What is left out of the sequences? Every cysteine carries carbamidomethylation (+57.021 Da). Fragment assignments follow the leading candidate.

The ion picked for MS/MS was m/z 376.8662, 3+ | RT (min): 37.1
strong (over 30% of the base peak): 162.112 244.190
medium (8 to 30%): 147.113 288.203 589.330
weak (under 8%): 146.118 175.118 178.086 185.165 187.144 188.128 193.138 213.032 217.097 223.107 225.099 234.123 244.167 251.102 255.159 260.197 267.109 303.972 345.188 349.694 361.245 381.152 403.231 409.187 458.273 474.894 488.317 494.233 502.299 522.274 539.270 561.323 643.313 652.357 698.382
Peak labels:
y1: 175.118
b2: 267.109
y3-CH4SO: 345.188
b3: 381.152
y3: 409.187
y4-CH4SO: 458.273
b4: 494.233
y4: 522.274
Candidate sequences:
- EHNLLLSM[Oxidation]R, probable
PTMs: oxidation on M8
Elemental formula: C47H81N15O15S
Mass error: +0.9 ppm
Intensity explained: 11%
Bond coverage: 6 of 8
Protein's organism: Bos taurus

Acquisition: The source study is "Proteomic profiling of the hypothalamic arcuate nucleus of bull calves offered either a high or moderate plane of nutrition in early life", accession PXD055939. Sample origin: Bos taurus. Recorded for this sample: material: hypothalamic arcuate nucleus. Digestion was done with trypsin. MS/MS on Q Exactive HF, fragmentation by HCD.